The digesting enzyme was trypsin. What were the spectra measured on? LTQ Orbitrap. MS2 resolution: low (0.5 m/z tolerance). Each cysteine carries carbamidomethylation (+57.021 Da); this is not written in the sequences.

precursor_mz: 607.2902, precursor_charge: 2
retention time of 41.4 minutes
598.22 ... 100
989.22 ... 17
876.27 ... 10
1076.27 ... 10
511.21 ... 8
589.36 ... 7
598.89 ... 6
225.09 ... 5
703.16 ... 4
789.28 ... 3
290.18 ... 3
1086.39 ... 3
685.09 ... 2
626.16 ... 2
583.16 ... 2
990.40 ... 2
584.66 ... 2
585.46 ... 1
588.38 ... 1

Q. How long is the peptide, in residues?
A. It has 10 residues.

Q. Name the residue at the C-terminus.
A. Arginine, written R.

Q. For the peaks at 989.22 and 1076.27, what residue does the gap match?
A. A difference of 87.05 is observed; it matches serine (S), residue mass 87.03.

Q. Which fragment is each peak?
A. b2 at 225.09 | y4 at 511.21 | parent-H2O++ at 598.22 | parent-NH3++ at 598.89 | y5 at 626.16 | b6-H2O at 685.09 | b6 at 703.16 | y6 at 789.28 | y7 at 876.27 | y8 at 989.22 | y8 isotope at 990.40 | y9 at 1076.27

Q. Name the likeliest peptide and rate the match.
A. HSLSYDCIGR(+6.02) - 0.99

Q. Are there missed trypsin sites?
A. Missed sites: 0.

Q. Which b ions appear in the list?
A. b2 and b6.